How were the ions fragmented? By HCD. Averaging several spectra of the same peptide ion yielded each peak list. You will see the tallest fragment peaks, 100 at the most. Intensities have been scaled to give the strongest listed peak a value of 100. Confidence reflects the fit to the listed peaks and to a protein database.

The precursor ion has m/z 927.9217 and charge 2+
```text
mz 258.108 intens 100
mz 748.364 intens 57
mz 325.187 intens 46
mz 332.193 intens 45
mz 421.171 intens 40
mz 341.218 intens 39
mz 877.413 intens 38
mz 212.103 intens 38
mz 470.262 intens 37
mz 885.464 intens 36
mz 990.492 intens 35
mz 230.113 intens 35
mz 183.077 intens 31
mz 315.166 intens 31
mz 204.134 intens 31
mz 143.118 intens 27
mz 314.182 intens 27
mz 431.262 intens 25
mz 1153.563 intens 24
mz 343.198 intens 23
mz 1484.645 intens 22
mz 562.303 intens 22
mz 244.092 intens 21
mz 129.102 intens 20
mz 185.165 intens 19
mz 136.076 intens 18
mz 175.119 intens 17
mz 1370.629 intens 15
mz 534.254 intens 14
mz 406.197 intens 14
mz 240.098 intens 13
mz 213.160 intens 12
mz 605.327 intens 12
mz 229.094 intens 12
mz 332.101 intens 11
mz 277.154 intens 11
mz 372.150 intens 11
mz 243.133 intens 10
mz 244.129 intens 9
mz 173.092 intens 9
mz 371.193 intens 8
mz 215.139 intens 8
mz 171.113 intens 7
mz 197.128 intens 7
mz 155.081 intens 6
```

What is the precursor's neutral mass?
That works out to 1853.829 Da: (m/z − 1.00728) × 2.

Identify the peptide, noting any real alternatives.
EAGINNCYLEGEMVQGK, 0.99

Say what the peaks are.
258.108 b3 | 748.364 y7 | 332.193 y3 | 877.413 y8 | 990.492 y9 | 230.113 a3 | 183.077 b2-H2O | 315.166 y3-NH3 | 204.134 y2 | 143.118 int(GI-CO) | 314.182 y3-H2O | 431.262 y4 | 1153.563 y10 | 343.198 a4 | 1484.645 y13 | 562.303 y5 | 129.102 y1-H2O | 136.076 imm Y | 406.197 int(YLE) | 240.098 b3-H2O | 229.094 int(NN) | 332.101 int(NNC) | 277.154 int(YL) | 243.133 int(LE) | 173.092 a2 | 371.193 b4 | 215.139 int(LE-CO) | 171.113 int(GI)

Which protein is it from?
ATP-dependent RNA helicase SrmB (srmB, P21507), residues 270 to 286.

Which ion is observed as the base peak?
mz=258.108; ion=b3; description=the first 3 residues (EAG), charge 1+

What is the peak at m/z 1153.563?
m/z 1153.563 is labelled y10, which refers to the last 10 residues (YLEGEMVQGK), charge 1+.

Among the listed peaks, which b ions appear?
b3 and b4.